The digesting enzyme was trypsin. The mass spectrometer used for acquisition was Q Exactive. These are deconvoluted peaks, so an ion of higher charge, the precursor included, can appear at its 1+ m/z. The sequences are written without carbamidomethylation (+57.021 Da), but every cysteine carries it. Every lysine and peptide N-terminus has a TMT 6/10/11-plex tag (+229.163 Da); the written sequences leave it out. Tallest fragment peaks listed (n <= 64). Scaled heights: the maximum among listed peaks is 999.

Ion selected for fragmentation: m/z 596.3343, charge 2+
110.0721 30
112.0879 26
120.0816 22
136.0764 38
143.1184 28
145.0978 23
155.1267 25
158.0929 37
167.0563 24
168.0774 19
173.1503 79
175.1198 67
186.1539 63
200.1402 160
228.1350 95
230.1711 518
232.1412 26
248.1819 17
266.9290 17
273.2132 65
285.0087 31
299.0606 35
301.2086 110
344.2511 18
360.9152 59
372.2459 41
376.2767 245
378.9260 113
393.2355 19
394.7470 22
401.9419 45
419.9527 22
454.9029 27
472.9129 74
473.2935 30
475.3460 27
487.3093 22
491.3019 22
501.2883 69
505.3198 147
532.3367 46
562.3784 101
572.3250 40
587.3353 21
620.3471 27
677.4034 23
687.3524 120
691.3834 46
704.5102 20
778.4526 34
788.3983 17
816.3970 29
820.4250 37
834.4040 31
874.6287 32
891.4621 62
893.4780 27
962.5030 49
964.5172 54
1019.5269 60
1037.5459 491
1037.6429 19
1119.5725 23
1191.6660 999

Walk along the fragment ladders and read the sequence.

Converting the precursor at m/z 596.3343 (2+) to neutral mass gives 1190.654 Da.

Reading the y ions from the C-terminus, with water plus a proton (19.018) as the start:
y1 376.2767: +357.2589 = K(+229.16)
y2 505.3198: +129.0431 = E
y3 620.3471: +115.0273 = D
y4 691.3834: +71.0363 = A
y5 820.4250: +129.0416 = E
y6 891.4621: +71.0371 = A
Whole peptide (MH+) minus the last y ion: 300.20 = A with the terminal +229.16

Series: b; read from: N-terminus; start: a proton (1.007):
b1 301.2086: +300.2013 = A with the terminal +229.16
b2 372.2459: +71.0373 = A
b3 501.2883: +129.0424 = E
b4 572.3250: +71.0367 = A
b5 687.3524: +115.0274 = D
b6 816.3970: +129.0446 = E
From the final b ion to the whole peptide (MH+ minus water): 357.25 = K(+229.16)

The matched peptide is AAEADEK, calculated mass 1190.655 Da.

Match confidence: 0.99
Annotation: intact tag (230.1711) | a1 (273.2132) | b1 (301.2086) | a2 (344.2511) | b2 (372.2459) | y1 (376.2767) | a3 (473.2935) | y2-H2O (487.3093) | b3 (501.2883) | y2 (505.3198) | b4 (572.3250) | precursor-H2O++ (587.3353) | y3 (620.3471) | b5 (687.3524) | y4 (691.3834) | a6 (788.3983) | b6 (816.3970) | y5 (820.4250) | y6 (891.4621) | precursor (1191.6660)